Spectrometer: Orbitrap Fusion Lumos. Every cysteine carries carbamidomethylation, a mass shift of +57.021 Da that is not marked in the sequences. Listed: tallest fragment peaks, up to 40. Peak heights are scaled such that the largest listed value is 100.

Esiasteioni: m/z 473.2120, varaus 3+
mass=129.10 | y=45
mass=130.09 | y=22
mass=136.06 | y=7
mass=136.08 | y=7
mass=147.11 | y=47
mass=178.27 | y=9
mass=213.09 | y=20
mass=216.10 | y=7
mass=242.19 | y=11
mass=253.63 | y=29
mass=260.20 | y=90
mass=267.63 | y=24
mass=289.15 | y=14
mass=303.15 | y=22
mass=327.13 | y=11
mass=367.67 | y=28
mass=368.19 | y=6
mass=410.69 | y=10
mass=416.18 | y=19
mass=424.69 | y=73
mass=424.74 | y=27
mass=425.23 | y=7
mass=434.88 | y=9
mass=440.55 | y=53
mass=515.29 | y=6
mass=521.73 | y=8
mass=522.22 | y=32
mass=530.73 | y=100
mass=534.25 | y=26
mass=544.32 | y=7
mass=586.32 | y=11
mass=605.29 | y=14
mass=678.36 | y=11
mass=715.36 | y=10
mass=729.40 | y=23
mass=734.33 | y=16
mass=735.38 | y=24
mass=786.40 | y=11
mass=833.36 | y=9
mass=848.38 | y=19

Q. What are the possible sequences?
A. NS(+79.97)RGHAENPDIK
Reliability: secure

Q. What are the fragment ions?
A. 147.11 y1 +K, 260.20 y2 +I, 586.32 y5 +NPD, 715.36 y6 +E, 786.40 y7 +A, 129.10 y1-H2O, 130.09 y1-NH3, 242.19 y2-H2O, 534.25 b5-H3PO4, 267.63 b5-H3PO4^2+, 605.29 b6-H3PO4, 303.15 b6-H3PO4^2+, 734.33 b7-H3PO4, 367.67 b7-H3PO4^2+, 848.38 b8-H3PO4, 424.69 b8-H3PO4^2+, 530.73 b10-H3PO4^2+, 440.55 prec-H3PO4^3+, 213.09 int PD, 327.13 int NPD

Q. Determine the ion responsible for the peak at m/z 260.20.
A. Ion y2 is the peak at m/z 260.20: the last 2 residues (IK), charge 1+.

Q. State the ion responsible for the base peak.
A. m/z: 530.73 | Ion: b10-H3PO4^2+ | Description: the first 10 residues (NSRGHAENPD), charge 2+ after loss of phosphoric acid

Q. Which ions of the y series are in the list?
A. y1, y2, y5, y6 and y7.

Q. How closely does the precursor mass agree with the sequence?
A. The mass error is -0.4 ppm, as the calculated m/z is 473.2122.